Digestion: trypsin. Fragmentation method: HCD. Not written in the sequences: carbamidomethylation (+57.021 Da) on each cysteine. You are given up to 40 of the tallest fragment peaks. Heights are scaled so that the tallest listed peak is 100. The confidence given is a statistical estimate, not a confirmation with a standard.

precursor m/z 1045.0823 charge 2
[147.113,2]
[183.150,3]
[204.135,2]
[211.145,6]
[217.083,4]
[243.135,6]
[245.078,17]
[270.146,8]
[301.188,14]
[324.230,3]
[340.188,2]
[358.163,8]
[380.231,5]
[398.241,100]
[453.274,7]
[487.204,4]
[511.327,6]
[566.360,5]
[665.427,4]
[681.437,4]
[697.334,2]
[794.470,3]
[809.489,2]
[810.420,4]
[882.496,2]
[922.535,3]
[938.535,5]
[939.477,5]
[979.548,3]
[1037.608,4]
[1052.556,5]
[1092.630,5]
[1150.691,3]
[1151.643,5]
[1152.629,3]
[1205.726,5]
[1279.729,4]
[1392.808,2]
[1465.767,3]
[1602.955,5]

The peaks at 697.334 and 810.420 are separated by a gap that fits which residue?
The gap is 113.086, which matches leucine or isoleucine (L/I), residue mass 113.084.

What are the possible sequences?
DELEPLLELVEQGIIPPGK
Confidence in the match: 99%

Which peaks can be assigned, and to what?
y4 398.24
b2 245.08
y3 301.19
b3 358.16
internal LEPL 453.27
internal PL 211.15
internal EL 243.14
y5 511.33
y4-H2O 380.23
y15 1602.96
b8 939.48
y9 938.54
b9 1052.56
internal PLLEL 566.36
y12 1279.73
b4 487.20
y7 681.44
a2 217.08
b7 810.42
internal PLLELV 665.43
y10 1037.61
internal PL-CO 183.15
y11 1150.69
internal PLL 324.23
b13 1465.77
y2 204.14
y13 1392.81
y8 809.49
y1 147.11
b6 697.33
internal LEP 340.19

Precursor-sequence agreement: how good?
The calculated m/z equals 1045.0750; accordingly, the error equals +7.0 ppm.

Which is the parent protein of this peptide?
Something about silencing protein 10 (UTP3, Q9NQZ2), residues 242 to 260.